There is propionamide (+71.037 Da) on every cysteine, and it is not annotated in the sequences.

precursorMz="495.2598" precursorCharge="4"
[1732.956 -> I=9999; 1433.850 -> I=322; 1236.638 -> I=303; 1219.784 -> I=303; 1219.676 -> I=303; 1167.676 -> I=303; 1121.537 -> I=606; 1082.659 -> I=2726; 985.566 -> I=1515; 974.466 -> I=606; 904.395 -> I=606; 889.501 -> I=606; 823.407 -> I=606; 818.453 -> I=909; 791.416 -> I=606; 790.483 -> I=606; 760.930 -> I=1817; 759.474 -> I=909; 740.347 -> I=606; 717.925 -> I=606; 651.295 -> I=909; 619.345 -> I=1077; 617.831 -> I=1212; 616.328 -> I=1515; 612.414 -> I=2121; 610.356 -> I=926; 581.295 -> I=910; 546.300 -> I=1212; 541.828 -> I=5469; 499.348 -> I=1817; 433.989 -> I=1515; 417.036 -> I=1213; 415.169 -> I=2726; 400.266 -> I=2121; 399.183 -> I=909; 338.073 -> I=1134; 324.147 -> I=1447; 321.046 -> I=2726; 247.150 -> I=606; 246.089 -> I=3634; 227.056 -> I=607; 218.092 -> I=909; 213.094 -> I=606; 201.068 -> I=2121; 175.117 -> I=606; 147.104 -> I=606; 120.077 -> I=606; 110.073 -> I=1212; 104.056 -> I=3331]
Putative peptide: MNPDSLTHPPEFIVKPR
Probability: 99%
Theoretical neutral mass: 1977.0142 Da; Precursor error: -2.1 ppm; Intensity explained: 52%; Bonds covered: 13 of 16; Observed mass: 1977.010 Da; Order taken from the database: L6-T7, P10-E11, K15-P16
Explained peaks: 110.073 = Imm-H, 175.117 = y1, 218.092 = a2, 246.089 = b2, 400.266 = y3, 433.989 = y15++++, 541.828 = y9++, 610.356 = y10++, 612.414 = y5, 616.328 = y16+++, 740.347 = b13++, 759.474 = y6, 760.930 = y13++, 818.453 = y14++, 985.566 = y8, 1219.676 = y10, 1433.850 = y12, 1732.956 = y15

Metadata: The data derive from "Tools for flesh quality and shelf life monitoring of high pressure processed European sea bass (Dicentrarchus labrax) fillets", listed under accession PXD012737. Sampled organism(s): Dicentrarchus labrax. Conditions of this sample: run type: pooled QC. Protein cleavage by trypsin. MS instrument: TripleTOF 5600.